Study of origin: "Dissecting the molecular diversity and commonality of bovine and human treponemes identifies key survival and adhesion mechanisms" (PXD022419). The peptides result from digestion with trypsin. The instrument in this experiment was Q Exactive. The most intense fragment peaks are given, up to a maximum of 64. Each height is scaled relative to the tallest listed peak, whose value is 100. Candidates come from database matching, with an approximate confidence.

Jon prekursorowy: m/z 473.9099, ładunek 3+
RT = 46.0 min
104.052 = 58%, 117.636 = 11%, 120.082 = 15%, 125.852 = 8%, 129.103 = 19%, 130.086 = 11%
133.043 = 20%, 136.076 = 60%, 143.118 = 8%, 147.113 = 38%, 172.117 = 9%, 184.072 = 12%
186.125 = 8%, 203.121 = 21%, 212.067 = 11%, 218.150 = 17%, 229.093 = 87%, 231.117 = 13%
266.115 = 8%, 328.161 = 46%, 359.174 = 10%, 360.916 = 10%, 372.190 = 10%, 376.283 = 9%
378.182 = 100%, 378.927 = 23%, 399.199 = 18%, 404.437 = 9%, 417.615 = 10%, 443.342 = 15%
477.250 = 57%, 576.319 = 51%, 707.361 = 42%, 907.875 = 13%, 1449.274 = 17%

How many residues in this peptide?
A total of 13 residues.

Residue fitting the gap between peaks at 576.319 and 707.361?
Delta = 131.042; match: methionine (M) (residue mass 131.040).

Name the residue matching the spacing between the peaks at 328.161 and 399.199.
The spacing of 71.038 matches alanine (A), whose residue mass is 71.037.

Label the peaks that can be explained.
y3 378.182, b2 229.093, M immonium 104.052, y4 477.250, y5 576.319, b3 328.161, y6 707.361, y1 147.113, MV-CO internal 203.121, C(cam) immonium 133.043, y1-H2O 129.103, b4 399.199, y2 218.150, MV internal 231.117, y1-NH3 130.086, b2-NH3 212.067, VANS internal 372.190, VVC(cam) internal 359.174

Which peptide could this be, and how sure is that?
{"NNVANSLMVVC(cam)AK": 0.99}

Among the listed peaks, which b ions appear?
b2, b3 and b4.

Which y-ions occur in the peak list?
y1, y2, y3, y4, y5 and y6.

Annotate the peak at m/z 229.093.
m/z 229.093 is b2: the first 2 residues (NN), charge 1+.

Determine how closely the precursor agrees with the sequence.
theoretical_mz=473.9076; error=+4.8 ppm.